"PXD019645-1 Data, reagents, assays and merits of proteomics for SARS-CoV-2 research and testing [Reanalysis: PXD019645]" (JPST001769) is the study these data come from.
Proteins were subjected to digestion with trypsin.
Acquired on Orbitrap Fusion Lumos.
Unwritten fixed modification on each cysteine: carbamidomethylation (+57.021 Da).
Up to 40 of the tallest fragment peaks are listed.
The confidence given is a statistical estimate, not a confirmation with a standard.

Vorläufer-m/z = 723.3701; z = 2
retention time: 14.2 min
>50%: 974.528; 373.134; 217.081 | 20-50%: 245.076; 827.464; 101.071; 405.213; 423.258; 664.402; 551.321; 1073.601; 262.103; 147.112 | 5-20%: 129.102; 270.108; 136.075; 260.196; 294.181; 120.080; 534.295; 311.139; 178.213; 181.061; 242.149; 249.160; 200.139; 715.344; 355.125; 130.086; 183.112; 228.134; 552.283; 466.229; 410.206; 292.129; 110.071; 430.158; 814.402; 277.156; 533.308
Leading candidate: DEQVFYIQYLK [almost certain]
Modifications: none; Chemical formula: C69H100N14O20; Monoisotopic mass: 1444.7238 Da; Precursor error: +1.3 ppm; Bond coverage: 9 of 10; Order taken from the database: D1-E2
Annotated peaks: 974.528 y7; 373.134 b3; 217.081 a2; 245.076 b2; 827.464 y6; 101.071 imm Q; 405.213 internal YIQ; 423.258 y3; 664.402 y5; 551.321 y4; 1073.601 y8; 147.112 y1; 129.102 y1-H2O; 136.075 imm Y; 260.196 y2; 120.080 imm F; 534.295 y4-NH3; 311.139 internal FY; 242.149 internal IQ; 249.160 internal YI-CO; 200.139 internal QV-CO; 355.125 b3-H2O; 130.086 y1-NH3; 228.134 internal QV; 552.283 internal FYIQ; 410.206 internal VFY; 292.129 internal QY; 277.156 internal YI; 533.308 y4-H2O